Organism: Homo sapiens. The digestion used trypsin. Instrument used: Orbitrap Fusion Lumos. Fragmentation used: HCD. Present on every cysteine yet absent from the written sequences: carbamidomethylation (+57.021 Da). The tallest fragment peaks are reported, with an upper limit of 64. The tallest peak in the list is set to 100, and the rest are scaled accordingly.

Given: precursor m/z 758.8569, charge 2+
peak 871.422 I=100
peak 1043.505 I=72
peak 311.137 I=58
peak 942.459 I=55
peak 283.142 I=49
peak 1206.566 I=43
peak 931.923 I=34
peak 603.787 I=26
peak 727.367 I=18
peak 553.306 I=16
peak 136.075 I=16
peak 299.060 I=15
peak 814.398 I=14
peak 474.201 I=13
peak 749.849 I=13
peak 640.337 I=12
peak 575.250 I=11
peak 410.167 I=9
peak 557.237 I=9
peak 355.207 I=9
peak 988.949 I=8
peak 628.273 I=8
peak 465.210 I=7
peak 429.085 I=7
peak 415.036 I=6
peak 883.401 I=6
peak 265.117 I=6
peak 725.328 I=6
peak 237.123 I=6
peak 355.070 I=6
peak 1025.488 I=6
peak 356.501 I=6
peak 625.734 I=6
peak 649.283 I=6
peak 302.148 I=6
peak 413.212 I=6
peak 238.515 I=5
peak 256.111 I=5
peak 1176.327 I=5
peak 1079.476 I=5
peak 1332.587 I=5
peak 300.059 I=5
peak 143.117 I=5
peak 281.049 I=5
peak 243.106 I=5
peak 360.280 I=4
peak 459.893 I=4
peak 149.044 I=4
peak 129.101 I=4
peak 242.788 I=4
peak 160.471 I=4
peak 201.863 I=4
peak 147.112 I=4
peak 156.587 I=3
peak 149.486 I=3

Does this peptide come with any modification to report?
The answer is no.

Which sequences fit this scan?
FYYTAGSSSPTHAK - almost certain, 99%

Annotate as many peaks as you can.
871.422 y9, 1043.505 y11, 311.137 b2, 942.459 y10, 283.142 a2, 1206.566 y12, 603.787 y12++, 727.367 y7, 553.306 y5, 136.075 imm. Y, 814.398 y8, 474.201 b3, 749.849 precursor-H2O++, 640.337 y6, 575.250 b4, 557.237 b4-H2O, 355.207 y3, 628.273 b5-H2O, 265.117 int(YT), 237.123 int(YT-CO), 1025.488 y11-H2O, 129.101 y1-H2O, 147.112 y1

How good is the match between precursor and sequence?
The calculated m/z is 758.8570, so the error is -0.1 ppm.

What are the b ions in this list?
b2, b3 and b4.